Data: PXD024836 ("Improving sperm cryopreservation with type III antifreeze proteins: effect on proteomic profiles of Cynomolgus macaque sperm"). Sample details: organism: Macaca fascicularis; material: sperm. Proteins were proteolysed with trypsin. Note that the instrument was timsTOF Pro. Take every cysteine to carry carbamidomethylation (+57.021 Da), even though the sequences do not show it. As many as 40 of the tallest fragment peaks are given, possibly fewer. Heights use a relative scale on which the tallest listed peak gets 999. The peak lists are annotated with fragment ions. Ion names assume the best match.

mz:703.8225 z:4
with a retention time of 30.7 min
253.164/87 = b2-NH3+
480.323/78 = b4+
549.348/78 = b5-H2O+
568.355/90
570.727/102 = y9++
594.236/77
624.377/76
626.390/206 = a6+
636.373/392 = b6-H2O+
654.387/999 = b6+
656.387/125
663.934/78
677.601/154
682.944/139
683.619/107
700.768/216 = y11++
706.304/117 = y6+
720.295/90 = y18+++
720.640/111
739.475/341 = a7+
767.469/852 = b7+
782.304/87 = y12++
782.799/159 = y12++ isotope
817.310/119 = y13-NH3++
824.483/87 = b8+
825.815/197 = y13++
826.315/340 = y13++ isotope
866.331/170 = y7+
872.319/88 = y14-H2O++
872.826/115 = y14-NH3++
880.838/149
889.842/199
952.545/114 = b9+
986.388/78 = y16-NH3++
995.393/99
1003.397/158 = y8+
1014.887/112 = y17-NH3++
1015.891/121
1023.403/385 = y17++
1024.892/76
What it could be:
1) IRPISSIGQVQ(-nh3)SYMEHHCNNSTDR | unlikely
2) IRPISSIGQ(-nh3)VQSYMEHHCNNSTDR | unlikely
The peaks do not settle the modification site.